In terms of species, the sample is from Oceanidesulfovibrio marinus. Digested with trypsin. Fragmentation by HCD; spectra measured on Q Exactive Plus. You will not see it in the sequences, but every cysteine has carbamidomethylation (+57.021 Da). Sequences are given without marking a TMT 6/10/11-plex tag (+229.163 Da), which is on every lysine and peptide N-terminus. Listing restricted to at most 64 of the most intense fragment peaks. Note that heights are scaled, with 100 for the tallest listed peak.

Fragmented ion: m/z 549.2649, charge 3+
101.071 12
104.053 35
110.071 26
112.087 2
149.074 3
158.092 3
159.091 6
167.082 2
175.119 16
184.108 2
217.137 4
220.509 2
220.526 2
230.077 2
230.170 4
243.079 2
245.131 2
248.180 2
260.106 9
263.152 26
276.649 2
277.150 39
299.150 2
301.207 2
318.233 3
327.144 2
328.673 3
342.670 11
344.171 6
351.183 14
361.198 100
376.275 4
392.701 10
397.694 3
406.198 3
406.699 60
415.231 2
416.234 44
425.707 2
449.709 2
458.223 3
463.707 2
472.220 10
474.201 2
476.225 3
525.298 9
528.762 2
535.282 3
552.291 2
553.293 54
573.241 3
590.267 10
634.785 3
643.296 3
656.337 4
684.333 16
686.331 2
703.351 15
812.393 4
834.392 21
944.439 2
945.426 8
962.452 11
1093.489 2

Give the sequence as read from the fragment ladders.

The precursor ion at m/z 549.2649 carries charge 3+, so its neutral mass is 1644.773 Da.

In the y series, reading runs from the C-terminus and begins at water plus a proton (19.018):
y1 175.119: +156.101 = R
y2 361.198: +186.079 = W
y3 476.225: +115.027 = D
y4 590.267: +114.042 = N
y5 703.351: +113.084 = L/I
y6 834.392: +131.041 = M
y7 962.452: +128.060 = Q
y8 1093.489: +131.037 = M
From the final y ion to the whole peptide (MH+): 552.29 = possibly H + W, after taking off the terminal +229.16 (order not shown)

With a proton (1.007) as the starting point, the b ladder from the N-terminus reads:
b1 301.207: +300.200 = A with the terminal +229.16
b2 416.234: +115.027 = a mass that would fit D
b3 553.293: +137.059 = H
b4 684.333: +131.040 = M
b5 812.393: +128.060 = Q

These singly charged ions give only part of the sequence: A[gap 115.027]HMQMLNDWR. L = Leu or Ile.

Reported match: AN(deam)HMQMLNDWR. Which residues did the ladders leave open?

The gap of 115.027 is N(deam), calculated 115.027.
The peptide's calculated mass is 1644.770 Da.

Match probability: 0.99
Assigned peaks: 361.198 (y(2)); 406.699 (b(5)²⁺); 553.293 (b(3)); 416.234 (b(2)); 277.150 (b(3)²⁺); 104.053 (M immonium); 110.071 (H immonium); 834.392 (y(6)); 684.333 (b(4)); 175.119 (y(1)); 703.351 (y(5)); 101.071 (Q immonium); 962.452 (y(7)); 342.670 (b(4)²⁺); 472.220 (b(6)²⁺); 590.267 (y(4)); 525.298 (a(3)); 260.106 (MQ internal); 945.426 (y(7)-NH3); 159.091 (W immonium); 344.171 (y(2)-NH3); 812.393 (b(5)); 230.170 (whole tag); 656.337 (a(4)); 217.137 (ML-CO internal); 476.225 (y(3)); 535.282 (b(3)-H2O); 158.092 (y(1)-NH3); 643.296 (b(9)²⁺); 397.694 (b(5)-H2O²⁺); 634.785 (b(9)-NH3²⁺); 573.241 (y(4)-NH3); 301.207 (b(1)); 686.331 (y(5)-NH3); 944.439 (y(7)-H2O); 463.707 (b(6)-NH3²⁺); 1093.489 (y(8)); 474.201 (MLND internal); 112.087 (R-NH3 immonium); 528.762 (b(7)²⁺); 245.131 (ML internal); 230.077 (ND internal)